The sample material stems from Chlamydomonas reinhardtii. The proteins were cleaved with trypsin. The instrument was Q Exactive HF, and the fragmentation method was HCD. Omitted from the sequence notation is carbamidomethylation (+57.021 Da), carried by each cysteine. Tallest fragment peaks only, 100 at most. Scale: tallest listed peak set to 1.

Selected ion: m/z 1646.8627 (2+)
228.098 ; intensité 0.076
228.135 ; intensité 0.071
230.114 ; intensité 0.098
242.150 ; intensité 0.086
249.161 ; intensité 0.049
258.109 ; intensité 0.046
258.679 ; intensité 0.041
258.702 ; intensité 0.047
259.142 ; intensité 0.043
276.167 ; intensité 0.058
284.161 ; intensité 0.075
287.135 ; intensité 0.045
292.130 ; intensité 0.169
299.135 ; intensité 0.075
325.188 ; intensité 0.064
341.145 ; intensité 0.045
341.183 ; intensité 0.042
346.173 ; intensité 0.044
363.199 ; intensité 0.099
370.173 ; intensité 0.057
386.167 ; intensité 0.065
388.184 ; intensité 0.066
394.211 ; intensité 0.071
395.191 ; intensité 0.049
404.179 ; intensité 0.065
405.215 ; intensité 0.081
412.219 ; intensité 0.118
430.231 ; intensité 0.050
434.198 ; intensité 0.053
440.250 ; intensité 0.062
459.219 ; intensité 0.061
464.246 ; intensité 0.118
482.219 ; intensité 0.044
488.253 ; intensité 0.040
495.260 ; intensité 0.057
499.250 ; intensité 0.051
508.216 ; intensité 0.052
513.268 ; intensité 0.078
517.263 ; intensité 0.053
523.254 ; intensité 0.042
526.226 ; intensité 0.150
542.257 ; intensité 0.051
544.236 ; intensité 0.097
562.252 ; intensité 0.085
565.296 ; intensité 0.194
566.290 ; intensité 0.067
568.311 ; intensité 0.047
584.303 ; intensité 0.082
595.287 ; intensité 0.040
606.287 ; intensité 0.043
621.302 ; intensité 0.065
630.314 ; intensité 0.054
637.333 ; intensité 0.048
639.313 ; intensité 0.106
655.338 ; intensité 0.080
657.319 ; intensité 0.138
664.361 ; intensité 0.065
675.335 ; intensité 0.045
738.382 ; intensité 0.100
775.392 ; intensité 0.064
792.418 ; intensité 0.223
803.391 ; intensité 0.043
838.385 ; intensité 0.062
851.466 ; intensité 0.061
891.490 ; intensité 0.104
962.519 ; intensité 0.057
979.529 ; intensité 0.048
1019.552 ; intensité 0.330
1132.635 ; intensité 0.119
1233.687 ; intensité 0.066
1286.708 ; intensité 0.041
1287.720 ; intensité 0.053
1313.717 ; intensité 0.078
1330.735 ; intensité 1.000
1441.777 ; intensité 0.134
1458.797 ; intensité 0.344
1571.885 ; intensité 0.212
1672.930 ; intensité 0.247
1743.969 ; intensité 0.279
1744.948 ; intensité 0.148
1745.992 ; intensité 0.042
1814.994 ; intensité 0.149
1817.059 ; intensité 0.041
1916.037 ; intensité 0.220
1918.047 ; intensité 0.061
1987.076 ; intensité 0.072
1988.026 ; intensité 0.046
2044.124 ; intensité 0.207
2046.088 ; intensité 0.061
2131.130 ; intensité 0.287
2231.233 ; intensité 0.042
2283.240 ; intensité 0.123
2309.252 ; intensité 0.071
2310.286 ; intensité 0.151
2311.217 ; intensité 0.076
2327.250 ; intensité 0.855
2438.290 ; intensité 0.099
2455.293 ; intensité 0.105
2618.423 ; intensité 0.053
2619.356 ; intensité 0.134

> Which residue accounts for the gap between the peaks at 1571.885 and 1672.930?
The gap equals 101.045 and corresponds to threonine (T), which has a residue mass of 101.048.

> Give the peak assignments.
b3-H2O: 228.098
VQ internal: 228.135
TGA internal: 230.114
IQ internal: 242.150
y2-NH3: 259.142
y2: 276.167
PVS internal: 284.161
YQ internal: 292.130
QPV internal: 325.188
PVSG internal: 341.183
y3-NH3: 346.173
y3: 363.199
LYQ internal: 405.215
QPVS internal: 412.219
QVTT internal: 430.231
TIQP internal: 440.250
y4: 464.246
YQPV internal: 488.253
PVSGAT internal: 513.268
b7-H2O: 544.236
b7: 562.252
y5: 565.296
b8-H2O: 657.319
y6: 664.361
b8: 675.335
y7-NH3: 775.392
y7: 792.418
b9: 838.385
y8: 891.490
y9: 962.519
y10: 1019.552
y11: 1132.635
y12: 1233.687
y13-NH3: 1313.717
y13: 1330.735
y14-NH3: 1441.777
y14: 1458.797
y15: 1571.885
y16: 1672.930
y17: 1743.969
y18: 1814.994
y19: 1916.037
y20: 1987.076
y21: 2044.124
y22: 2131.130
y24-H2O: 2309.252
y24: 2327.250
y25-NH3: 2438.290
y25: 2455.293
y26: 2618.423

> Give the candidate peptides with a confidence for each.
GTSSTGALYQPVSGATAATIQPTIGAVQVTTSTR
Confidence: very strong

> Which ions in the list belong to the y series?
y2, y3, y4, y5, y6, y7, y8, y9, y10, y11, y12, y13, y14, y15, y16, y17, y18, y19, y20, y21, y22, y24, y25 and y26.

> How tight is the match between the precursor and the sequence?
Theoretical m/z 1646.8546; mass error +4.9 ppm.

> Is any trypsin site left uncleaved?
No.